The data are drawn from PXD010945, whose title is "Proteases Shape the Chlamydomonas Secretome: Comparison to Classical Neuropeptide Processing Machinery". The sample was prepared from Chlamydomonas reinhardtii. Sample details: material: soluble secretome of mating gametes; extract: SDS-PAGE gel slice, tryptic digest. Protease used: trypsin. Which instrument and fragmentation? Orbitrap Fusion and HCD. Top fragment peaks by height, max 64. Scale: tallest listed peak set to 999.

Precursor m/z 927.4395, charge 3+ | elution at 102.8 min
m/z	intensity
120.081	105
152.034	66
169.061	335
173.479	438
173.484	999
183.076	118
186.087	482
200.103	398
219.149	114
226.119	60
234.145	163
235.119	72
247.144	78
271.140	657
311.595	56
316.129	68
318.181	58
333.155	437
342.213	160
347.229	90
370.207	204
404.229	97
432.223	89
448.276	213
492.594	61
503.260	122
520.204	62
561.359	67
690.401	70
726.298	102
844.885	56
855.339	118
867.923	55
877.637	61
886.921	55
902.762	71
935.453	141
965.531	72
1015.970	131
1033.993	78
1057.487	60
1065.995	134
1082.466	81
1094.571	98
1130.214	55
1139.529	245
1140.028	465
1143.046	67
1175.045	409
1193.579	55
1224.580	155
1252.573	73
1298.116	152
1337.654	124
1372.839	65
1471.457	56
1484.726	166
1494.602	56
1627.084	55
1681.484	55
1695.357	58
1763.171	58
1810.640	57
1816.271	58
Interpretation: GQFVAFTC(cam)PHIGNVGINLEDM(ox)ESTK (probable, 90%)
Modifications: carbamidomethylation on C8 and oxidation on M21
Theoretical neutral mass: 2779.2946 Da
Matched intensity: 42%
Cleavages seen: 11 of 24
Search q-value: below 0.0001
Protein match: Carbamoyl phosphate synthase arginine-specific small chain (CHLRE_06g308500v5, A8IMN5)
Location: 128-152
Stretches of unproven order: G1-Q2, T7-C8, H10-V14, G15-I16, N17-L18, D20-K25
Ions assigned:
120.081	105	F immonium
152.034	66	unassigned
169.061	335	b2-NH3
173.479	438	unassigned
173.484	999	unassigned
183.076	118	unassigned
186.087	482	b2
200.103	398	unassigned
219.149	114	unassigned
226.119	60	unassigned
234.145	163	unassigned
235.119	72	unassigned
247.144	78	unassigned
271.140	657	unassigned
311.595	56	unassigned
316.129	68	b3-NH3
318.181	58	internal FVA
333.155	437	b3
342.213	160	unassigned
347.229	90	unassigned
370.207	204	unassigned
404.229	97	a4
432.223	89	b4
448.276	213	unassigned
492.594	61	unassigned
503.260	122	b5
520.204	62	unassigned
561.359	67	unassigned
690.401	70	unassigned
726.298	102	y6
844.885	56	unassigned
855.339	118	y7
867.923	55	unassigned
877.637	61	unassigned
886.921	55	y16^2
902.762	71	unassigned
935.453	141	y17^2
965.531	72	unassigned
1015.970	131	unassigned
1033.993	78	y19-CH4SO^2
1057.487	60	y19-NH3^2
1065.995	134	y19^2
1082.466	81	y9
1094.571	98	unassigned
1130.214	55	unassigned
1139.529	245	y20^2
1140.028	465	y20^2 M+1
1143.046	67	y21-CH4SO^2
1175.045	409	y21^2
1193.579	55	unassigned
1224.580	155	y22^2
1252.573	73	y11
1298.116	152	y23^2
1337.654	124	unassigned
1372.839	65	unassigned
1471.457	56	unassigned
1484.726	166	unassigned
1494.602	56	unassigned
1627.084	55	unassigned
1681.484	55	unassigned
1695.357	58	unassigned
1763.171	58	unassigned
1810.640	57	unassigned
1816.271	58	unassigned
Probable second peptide in the scan: AQAVFDQEFQEITLSK, charge 2, m/z 927.47; its peaks: b2 (200.10), y2 (234.15), b3 (271.14), y3 (347.23), b4 (370.21), y4 (448.28), y5 (561.36), y6 (690.40), y8 (965.53), y9 (1094.57), y11 (1337.65), y12 (1484.73)